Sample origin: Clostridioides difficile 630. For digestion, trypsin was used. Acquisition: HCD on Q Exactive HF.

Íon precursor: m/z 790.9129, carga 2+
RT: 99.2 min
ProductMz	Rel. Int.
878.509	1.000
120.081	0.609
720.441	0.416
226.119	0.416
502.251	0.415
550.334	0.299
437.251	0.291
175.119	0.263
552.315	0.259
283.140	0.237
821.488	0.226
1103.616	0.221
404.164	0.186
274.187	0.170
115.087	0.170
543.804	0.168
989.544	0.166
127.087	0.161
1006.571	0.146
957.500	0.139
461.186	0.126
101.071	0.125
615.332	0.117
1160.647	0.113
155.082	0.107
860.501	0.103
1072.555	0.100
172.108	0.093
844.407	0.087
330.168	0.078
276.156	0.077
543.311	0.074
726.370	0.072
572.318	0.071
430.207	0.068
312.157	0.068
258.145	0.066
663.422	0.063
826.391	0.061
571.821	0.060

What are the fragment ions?
175.12 = y(1) +R, 274.19 = y(2) +V, 437.25 = y(3) +Y, 550.33 = y(4) +L, 663.42 = y(5) +I, 720.44 = y(6) +G, 821.49 = y(7) +T, 878.51 = y(8) +G, 1006.57 = y(9) +Q, 1103.62 = y(10) +P, 552.32 = y(10)++, 1160.65 = y(11) +G, 860.50 = y(8)-H2O, 989.54 = y(9)-NH3, 543.31 = y(10)-H2O++, 543.80 = y(10)-NH3++, 571.82 = y(11)-H2O++, 572.32 = y(11)-NH3++, 127.09 = GP-CO internal, 155.08 = GP internal, 226.12 = PQ internal, 283.14 = GPQ internal, 430.21 = FGPQ internal, 101.07 = immonium Q, 120.08 = immonium F

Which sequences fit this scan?
C[+57.0215]LFGPQGTGILYVR [high]